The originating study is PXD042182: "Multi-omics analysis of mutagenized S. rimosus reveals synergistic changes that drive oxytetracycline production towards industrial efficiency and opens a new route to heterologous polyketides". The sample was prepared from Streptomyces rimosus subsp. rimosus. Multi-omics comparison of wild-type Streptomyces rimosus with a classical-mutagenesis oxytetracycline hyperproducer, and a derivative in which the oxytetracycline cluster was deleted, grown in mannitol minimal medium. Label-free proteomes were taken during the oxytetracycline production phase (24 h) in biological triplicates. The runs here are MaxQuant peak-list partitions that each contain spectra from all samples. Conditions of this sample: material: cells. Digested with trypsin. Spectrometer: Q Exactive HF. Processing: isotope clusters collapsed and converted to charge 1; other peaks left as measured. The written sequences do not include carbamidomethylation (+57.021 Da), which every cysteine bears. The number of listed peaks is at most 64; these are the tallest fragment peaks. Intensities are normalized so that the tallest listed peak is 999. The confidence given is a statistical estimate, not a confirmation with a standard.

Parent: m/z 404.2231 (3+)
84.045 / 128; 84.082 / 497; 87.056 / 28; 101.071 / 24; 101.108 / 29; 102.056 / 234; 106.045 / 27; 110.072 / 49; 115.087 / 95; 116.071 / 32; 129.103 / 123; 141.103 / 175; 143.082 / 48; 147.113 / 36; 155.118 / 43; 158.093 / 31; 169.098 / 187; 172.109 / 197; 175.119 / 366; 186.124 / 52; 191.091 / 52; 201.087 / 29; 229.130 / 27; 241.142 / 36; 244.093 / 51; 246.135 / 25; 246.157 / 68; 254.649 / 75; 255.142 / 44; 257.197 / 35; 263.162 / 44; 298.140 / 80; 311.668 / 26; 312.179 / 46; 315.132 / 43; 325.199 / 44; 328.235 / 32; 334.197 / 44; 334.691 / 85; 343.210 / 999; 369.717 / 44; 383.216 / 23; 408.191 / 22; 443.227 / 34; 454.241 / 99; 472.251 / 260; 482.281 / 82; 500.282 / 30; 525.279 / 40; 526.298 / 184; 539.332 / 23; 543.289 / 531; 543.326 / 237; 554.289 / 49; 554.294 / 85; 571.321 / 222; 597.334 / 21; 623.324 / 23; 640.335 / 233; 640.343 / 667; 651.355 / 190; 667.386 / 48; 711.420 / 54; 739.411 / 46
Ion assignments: y1 175.119, y2 246.157, y3 343.210, y3^2 172.109, y4 472.251, y5 543.289, y6 640.343, b2 257.197, b2^2 129.103, b3^2 186.124, b4 500.282, b5 571.321, b6^2 334.691, b7 739.411, y1-NH3 158.093, y2-NH3 229.130, y3-H2O 325.199, y4-H2O 454.241, y5-H2O 525.279, y6-H2O^2 311.668, b5-NH3 554.294, a1 101.108, a5 543.326, a7 711.420, int. AP-CO 141.103, int. AP 169.098, int. EA 201.087, int. NE 244.093, int. EAP 298.140, int. NEA 315.132, int. KNEA 443.227, immonium E-H2O 84.045, immonium K-NH3 84.082, immonium N 87.056, immonium E 102.056
Candidates, best first:
1. KKNEAPAEPAR, 99%
Modified residues: none
Molecular formula: C51H87N17O17
Monoisotopic mass: 1209.6466 Da
Mass error: +0.7 ppm
Matched intensity: 78%
Bond coverage: 9 of 10
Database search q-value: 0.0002